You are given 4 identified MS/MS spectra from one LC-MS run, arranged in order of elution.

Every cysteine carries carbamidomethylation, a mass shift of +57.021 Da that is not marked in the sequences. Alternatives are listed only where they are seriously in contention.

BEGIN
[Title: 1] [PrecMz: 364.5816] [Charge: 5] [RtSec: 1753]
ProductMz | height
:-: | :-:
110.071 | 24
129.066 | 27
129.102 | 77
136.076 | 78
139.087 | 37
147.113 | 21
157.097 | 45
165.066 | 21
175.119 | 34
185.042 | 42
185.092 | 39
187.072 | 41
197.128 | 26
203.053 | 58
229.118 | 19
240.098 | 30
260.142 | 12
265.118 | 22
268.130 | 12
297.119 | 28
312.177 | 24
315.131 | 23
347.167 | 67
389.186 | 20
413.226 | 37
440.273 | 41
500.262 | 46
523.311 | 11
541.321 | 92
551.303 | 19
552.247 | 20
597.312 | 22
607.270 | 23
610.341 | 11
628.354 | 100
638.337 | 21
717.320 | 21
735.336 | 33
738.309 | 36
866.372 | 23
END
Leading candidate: MKEYGEQIDPSTHRK
ID confidence: 99%
Lower-ranked matches: none
Modifications: none; Calculated monoisotopic mass: 1817.8730 Da; Mass error: -0.8 ppm; Measured neutral mass: 1817.872 Da
Ion assignments:
y1	147.11
y3	440.27
y4	541.32
y5	628.35
b2	260.14
b3	389.19
b4	552.25
b6	738.31
b7	866.37
y1-H2O	129.10
y4-H2O	523.31
y5-H2O	610.34
internal GEQ-H2O	297.12
internal GEQ	315.13
imm H	110.07
imm Y	136.08

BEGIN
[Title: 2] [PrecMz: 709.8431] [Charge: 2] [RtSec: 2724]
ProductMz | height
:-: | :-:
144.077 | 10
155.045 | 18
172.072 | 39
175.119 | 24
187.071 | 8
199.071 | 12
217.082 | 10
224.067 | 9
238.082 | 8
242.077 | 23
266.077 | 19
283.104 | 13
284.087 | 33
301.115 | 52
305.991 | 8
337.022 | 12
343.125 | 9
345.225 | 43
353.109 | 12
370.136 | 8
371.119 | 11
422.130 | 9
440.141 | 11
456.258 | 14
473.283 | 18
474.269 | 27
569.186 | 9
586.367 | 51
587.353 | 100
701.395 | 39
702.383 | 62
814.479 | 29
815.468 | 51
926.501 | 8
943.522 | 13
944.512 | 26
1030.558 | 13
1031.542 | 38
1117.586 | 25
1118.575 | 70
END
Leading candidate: NGESSELDLQ[+0.9840]GIR
ID confidence: 99%
Lower-ranked matches: none
Modifications: deamidation on Q10; Calculated monoisotopic mass: 1417.6685 Da; Mass error: +2.2 ppm; Measured neutral mass: 1417.672 Da
Ion assignments:
y1	175.12
y3	345.23
y4	474.27
y5	587.35
y6	702.38
y7	815.47
y8	944.51
y9	1031.54
y10	1118.58
b2	172.07
b3	301.12
y4-H2O	456.26
y8-H2O	926.50
b2-NH3	155.05
b3-H2O	283.10
b3-NH3	284.09
b4-H2O	370.14
b4-NH3	371.12
a2	144.08
internal GE	187.07
internal ES-H2O	199.07
internal ES	217.08

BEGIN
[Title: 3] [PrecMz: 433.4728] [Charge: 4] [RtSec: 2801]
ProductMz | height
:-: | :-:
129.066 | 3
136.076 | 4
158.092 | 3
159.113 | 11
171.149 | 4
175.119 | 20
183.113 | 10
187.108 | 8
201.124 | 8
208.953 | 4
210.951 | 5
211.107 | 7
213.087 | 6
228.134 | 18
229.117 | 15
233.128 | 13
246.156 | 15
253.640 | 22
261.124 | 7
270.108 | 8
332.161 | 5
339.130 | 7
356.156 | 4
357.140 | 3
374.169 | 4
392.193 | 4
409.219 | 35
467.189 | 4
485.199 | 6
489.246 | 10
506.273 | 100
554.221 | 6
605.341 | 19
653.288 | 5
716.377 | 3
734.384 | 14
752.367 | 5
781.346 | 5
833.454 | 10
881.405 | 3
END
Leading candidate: INPDGSQSVVEVPYAR
ID confidence: 99%
Lower-ranked matches: none
Modifications: none; Calculated monoisotopic mass: 1729.8635 Da; Mass error: -0.8 ppm; Measured neutral mass: 1729.862 Da
Ion assignments:
y1	175.12
y2	246.16
y3	409.22
y4	506.27
y4++	253.64
y5	605.34
y6	734.38
y7	833.45
b2	228.13
y1-NH3	158.09
y3-NH3	392.19
y4-NH3	489.25
y6-H2O	716.38
b2-NH3	211.11
b8-H2O	781.35
b9-NH3	881.41
internal SV-CO	159.11
internal SV	187.11
internal VE-CO	201.12
internal PD	213.09
internal VE	229.12
internal PY-CO	233.13
internal PY	261.12
internal PDG	270.11
internal PYA	332.16
internal PDGS	357.14
internal PDGSQ	485.20
imm Y	136.08

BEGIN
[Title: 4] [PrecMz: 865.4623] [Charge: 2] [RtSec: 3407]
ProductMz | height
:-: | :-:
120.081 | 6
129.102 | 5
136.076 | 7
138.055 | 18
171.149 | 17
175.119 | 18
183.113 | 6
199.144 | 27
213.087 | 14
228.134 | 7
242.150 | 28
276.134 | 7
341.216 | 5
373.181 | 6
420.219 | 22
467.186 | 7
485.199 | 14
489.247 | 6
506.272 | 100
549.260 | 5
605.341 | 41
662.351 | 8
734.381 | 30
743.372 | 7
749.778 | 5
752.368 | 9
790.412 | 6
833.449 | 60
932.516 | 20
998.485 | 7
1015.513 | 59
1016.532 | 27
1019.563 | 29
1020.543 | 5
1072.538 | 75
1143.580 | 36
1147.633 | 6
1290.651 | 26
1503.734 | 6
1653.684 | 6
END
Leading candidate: VVLQFAGPGAQLESSAR
ID confidence: 99%
Lower-ranked matches: none
Modifications: none; Calculated monoisotopic mass: 1728.9159 Da; Mass error: -3.4 ppm; Measured neutral mass: 1728.910 Da
Ion assignments:
y1	175.12
y4	420.22
y5	549.26
y6	662.35
y7	790.41
y10	1015.51
y11	1072.54
y12	1143.58
y13	1290.65
b2	199.14
y10-NH3	998.49
a2	171.15
internal FAG	276.13
internal VLQ	341.22
imm F	120.08

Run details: Source organism: Homo sapiens. For digestion, trypsin was used. Fragmentation was done with HCD.